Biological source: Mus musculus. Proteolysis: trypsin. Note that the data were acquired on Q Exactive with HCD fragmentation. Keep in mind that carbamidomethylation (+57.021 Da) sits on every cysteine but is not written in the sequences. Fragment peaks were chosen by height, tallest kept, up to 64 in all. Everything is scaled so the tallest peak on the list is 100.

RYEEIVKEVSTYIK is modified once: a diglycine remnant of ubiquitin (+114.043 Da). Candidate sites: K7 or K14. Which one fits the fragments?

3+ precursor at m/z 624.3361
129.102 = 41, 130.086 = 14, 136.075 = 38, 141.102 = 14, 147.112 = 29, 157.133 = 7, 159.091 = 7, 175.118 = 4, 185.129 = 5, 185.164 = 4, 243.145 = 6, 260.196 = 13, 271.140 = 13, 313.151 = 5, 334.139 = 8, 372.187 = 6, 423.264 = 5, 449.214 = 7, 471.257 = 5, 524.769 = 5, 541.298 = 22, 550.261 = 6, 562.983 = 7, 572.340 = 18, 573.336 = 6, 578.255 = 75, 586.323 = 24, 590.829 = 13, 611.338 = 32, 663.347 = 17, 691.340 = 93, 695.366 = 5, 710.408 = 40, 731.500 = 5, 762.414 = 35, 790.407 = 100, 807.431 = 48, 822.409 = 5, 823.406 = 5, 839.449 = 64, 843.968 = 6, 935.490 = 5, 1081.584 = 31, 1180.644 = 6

The modification is located at K7, i.e. RYEEIVK[GG]EVSTYIK. The assignment to K7 agrees with y5 at 611.338, y6 at 710.408 and y7 at 839.449, while the assignment to K14 does not.

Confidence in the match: 99%
What each peak is: {"129.102": "y1-H2O", "130.086": "y1-NH3", "136.075": "immonium Y", "147.112": "y1", "260.196": "y2", "372.187": "K[GG]E internal", "423.264": "y3", "449.214": "b3", "471.257": "VK[GG]E internal", "541.298": "y8++", "550.261": "a4", "578.255": "b4", "590.829": "y9++", "611.338": "y5", "663.347": "a5", "691.340": "b5", "710.408": "y6", "762.414": "a6", "790.407": "b6", "839.449": "y7", "1081.584": "y8", "1180.644": "y9"}